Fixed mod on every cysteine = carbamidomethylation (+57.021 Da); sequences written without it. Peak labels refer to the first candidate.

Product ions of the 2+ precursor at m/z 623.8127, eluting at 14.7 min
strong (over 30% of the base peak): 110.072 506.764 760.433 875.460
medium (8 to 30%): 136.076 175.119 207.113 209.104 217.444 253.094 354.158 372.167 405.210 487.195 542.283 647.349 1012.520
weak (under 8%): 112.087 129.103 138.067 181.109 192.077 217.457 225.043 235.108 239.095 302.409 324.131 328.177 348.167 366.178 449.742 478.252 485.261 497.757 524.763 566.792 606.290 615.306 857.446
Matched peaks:
175.119: y1 +R
405.210: y3 +TE
647.349: y4 +K(+114.04)
760.433: y5 +L
875.460: y6 +D
1012.520: y7 +H
506.764: y7(2+)
542.283: y8(2+) +A
235.108: b2 +YA
372.167: b3 +H
487.195: b4 +D
857.446: y6-H2O
497.757: y7-H2O(2+)
354.158: b3-H2O
207.113: a2
615.306: precursor-NH3(2+)
181.109: internal AH-CO
209.104: internal AH
253.094: internal HD
324.131: internal AHD
366.178: internal HDL
110.072: imm. H
112.087: imm. R-NH3
136.076: imm. Y
Leading candidate: YAHDLK(+114.04)TER, probability 0.99
Mods: a diglycine remnant of ubiquitin on K6 | Elemental formula: C53H83N17O18 | Cleavages seen: 7 of 8 | Source protein: Formin-binding protein 1-like (FNBP1L, Q5T0N5)

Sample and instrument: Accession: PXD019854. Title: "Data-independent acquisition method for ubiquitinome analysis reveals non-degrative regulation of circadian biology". The specimen is from Homo sapiens. Conditions of this sample: strain: U2OS; material: cells; treatment: MG132 (proteasome inhibitor); dose: 10 µM; time: 4 h; medium: DMEM with 10% fetal bovine serum; extract: diGly (K-ε-GG) antibody enrichment; fraction: pool P1. Protease for the digest: trypsin. Precursors were fragmented using HCD; instrument: Q Exactive.